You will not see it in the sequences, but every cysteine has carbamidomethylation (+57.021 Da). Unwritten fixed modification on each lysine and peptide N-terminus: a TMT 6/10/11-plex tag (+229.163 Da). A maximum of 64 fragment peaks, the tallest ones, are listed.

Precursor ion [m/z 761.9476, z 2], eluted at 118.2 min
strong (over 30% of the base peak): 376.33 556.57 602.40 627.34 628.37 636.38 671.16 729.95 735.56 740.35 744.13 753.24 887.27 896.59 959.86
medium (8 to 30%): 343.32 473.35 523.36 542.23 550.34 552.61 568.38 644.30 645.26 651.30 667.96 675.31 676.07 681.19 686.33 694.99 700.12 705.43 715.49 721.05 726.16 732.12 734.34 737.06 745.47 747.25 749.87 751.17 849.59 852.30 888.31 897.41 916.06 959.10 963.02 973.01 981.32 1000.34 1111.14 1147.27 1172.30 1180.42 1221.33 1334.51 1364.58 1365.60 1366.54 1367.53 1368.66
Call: LAQETDIFK [99%]
Calculated mass: 1521.8808 Da
Mass error: -0.1 ppm
Explained intensity: 28%
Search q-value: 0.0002
Protein match: 40S small subunit processome assembly factor 1 (FSAF1, Q8NDD1)
Location: 231-239
Organism: Homo sapiens
Neutral mass: 1521.881 Da
Order not fixed by the main ion series: A2-Q3
What each peak is:
343.32  b1
376.33  y4(2+) or y1
523.36  y2
542.23  b3
636.38  y3
671.16  b4
734.34  y4-NH3
751.17  y4
753.24  parent-H2O(2+)
852.30  y5
887.27  b6
888.31  b6+i
981.32  y6
1000.34  b7
1147.27  b8
1180.42  y8

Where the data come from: Sampled organism(s): Homo sapiens. The study tests whether modulating Wnt signalling (WNT3A, WNT4, WNT5A, WNT5B, WNT5A plus WNT5B, or the tankyrase inhibitor G007-LK) helps hiPSC-derived stage 7 insulin-producing cells mature toward adult human islets. Cells from three hiPSC lines at stages S6, S7 day 7, S7 day 14 and Wnt-modulated S7 cells, together with pooled adult human islets, were compared by TMT 11-plex global proteomics. Each LC-MS run is one basic-pH fraction of a multiplexed pool, so each run holds all conditions. Cells and islets lysed, FASP digestion, TMT 11-plex labelling, offline basic pH reversed-phase fractionation into 12 fractions; nanoLC (Accucore C18, 2.5 h gradient) on Orbitrap Fusion with multi-notch SPS-MS3 quantification. Sample conditions: run type: fraction series; material: hiPSC-derived pancreatic endocrine cells and adult pancreatic islets (mixed in TMT pool); extract: basic pH reversed-phase peptide fraction. Proteins were subjected to digestion with trypsin. Acquired on Orbitrap Fusion with CID. The fragment scans are low resolution (about ±0.5 m/z).